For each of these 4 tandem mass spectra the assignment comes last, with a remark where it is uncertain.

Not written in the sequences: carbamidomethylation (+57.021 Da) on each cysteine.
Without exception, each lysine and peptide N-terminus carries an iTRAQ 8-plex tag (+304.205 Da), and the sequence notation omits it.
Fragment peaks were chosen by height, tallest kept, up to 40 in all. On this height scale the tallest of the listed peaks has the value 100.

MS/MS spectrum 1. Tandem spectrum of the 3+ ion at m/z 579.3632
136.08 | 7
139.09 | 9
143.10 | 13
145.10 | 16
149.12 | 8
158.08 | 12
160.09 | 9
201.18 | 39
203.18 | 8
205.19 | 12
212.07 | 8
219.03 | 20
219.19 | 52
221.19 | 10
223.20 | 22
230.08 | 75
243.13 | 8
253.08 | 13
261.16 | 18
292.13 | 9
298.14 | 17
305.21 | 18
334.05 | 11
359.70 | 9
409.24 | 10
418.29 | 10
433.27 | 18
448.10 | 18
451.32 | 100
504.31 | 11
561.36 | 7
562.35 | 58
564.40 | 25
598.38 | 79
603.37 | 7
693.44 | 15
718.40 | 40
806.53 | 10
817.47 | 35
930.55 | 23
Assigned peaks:
  451.32 y1 +K
  564.40 y2 +L
  693.44 y3 +E
  806.53 y4 +L
  433.27 b1 +Q
  504.31 b2 +A
  603.37 b3 +V
  718.40 b4 +D
  817.47 b5 +V
  930.55 b6 +L
Sequence: QAVDVLLELK
Probability: 99%
Molecular formula: C65[13C]14H138N18[15N]2O22 | Intensity explained: 32% | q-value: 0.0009

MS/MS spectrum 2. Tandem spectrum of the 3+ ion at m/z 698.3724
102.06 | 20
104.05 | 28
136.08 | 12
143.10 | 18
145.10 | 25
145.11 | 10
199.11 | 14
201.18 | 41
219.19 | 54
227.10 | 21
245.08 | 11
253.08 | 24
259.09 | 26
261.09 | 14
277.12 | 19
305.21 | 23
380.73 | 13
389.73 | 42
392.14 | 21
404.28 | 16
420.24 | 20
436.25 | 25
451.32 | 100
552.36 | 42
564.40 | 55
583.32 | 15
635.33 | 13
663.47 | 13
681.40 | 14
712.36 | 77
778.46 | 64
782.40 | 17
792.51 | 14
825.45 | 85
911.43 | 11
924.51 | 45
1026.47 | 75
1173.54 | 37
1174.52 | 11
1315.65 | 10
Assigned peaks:
  451.32 y1 +K
  552.36 y2 +T
  681.40 y3 +E
  778.46 y4 +P
  389.73 y4^2+
  436.25 b1 +M
  583.32 b2 +F
  712.36 b3 +E
  825.45 b4 +I
  924.51 b5 +V
  1315.65 b8 +FED
  380.73 y4-18^2+
  199.11 int(PE-28)
  227.10 int(PE)
  245.08 int(ED)
  277.12 int(FE)
  392.14 int(FED)
  102.06 imm E
  104.05 imm M
  305.21 whole tag
Sequence: MFEIVFEDPETK
Probability: 99%
Molecular formula: C82[13C]14H149N19[15N]2O28S | Intensity explained: 58% | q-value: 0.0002

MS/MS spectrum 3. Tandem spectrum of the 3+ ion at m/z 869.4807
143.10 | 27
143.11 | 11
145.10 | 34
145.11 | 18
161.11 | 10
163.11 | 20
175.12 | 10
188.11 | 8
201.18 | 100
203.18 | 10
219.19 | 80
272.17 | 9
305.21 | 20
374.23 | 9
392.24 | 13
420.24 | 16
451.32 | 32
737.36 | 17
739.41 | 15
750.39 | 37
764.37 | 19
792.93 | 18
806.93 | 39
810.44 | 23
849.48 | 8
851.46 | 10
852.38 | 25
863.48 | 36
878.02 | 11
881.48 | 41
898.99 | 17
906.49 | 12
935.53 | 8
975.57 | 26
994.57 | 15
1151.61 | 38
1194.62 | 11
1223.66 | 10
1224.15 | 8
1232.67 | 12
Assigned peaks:
  451.32 y1 +K
  739.41 y3 +CQ
  810.44 y4 +A
  881.48 y5 +A
  994.57 y6 +I
  878.02 y10^2+
  935.53 y11^2+ +D
  392.24 b1 +S
  737.36 b4 +TED
  852.38 b5 +D
  750.39 b8^2+ +KTN
  806.93 b9^2+ +L
  863.48 b10^2+ +I
  898.99 b11^2+ +A
Sequence: STEDDKTNLIAACQK
Probability: 99%
Molecular formula: C89[13C]21H188N29[15N]3O37S | Intensity explained: 37% | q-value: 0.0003

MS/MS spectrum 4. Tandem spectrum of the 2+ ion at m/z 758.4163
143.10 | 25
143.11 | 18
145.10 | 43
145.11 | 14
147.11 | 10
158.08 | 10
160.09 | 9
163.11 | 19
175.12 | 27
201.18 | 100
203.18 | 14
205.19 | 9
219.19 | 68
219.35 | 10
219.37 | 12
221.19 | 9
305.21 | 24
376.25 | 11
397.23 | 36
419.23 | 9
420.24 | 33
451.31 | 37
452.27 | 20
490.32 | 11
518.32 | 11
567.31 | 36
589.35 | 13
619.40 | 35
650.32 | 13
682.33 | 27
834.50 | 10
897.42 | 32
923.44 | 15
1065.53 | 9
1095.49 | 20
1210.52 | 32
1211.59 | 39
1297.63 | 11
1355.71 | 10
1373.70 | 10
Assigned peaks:
  451.31 y1 +K
  619.40 y3 +PA
  834.50 y5 +TN
  567.31 b2 +FD
  682.33 b3 +D
  897.42 b5 +TN
  1065.53 b7 +PA
Sequence: FDDTNPAK
Probability: 80%

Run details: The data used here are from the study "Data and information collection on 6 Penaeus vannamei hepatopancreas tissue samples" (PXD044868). The origin of the sample is Penaeus vannamei. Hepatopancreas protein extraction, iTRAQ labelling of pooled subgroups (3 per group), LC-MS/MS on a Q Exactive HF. Sample conditions: material: hepatopancreas; treatment: white spot syndrome virus infection; time: 12 h post infection. Digestion: trypsin. The instrument used was Q Exactive HF.